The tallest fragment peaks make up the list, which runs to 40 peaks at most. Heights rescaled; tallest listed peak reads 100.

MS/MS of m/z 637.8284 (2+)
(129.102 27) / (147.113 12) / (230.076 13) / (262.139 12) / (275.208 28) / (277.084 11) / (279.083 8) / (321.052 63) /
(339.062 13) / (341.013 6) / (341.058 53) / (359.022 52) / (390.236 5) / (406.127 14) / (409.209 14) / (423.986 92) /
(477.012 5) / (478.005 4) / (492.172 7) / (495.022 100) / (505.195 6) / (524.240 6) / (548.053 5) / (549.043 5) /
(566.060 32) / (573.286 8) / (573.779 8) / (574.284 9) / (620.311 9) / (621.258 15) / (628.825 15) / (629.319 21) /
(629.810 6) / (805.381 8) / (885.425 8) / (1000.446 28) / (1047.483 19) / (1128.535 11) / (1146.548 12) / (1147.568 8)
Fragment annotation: y1 +K 147.113 | y2 +K 275.208 | y3 +D 390.236 | y7 805.381 | y9 +NQ 1047.483 | y9^2 524.240 | y10 +V 1146.548 | y10^2 573.779 | b8 885.425 | b9 +D 1000.446 | b10 +K 1128.535 | y1-H2O 129.102 | parent-H2O^2 628.825 | parent-NH3^2 629.319 | y10^2 13C 574.284
Best match: KVNQGWGDDKK (99%)
Modified residues: none
Calculated monoisotopic mass: 1273.6415 Da
Mass error: +0.6 ppm
Intensity explained: 28%
Observed mass: 1273.642 Da
Residues the ladder does not order: N3-Q4, G5-D8

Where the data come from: The sample: organism: Saccharomyces cerevisiae. Proteins were cut into peptides with trypsin. The peptide ions were fragmented by HCD.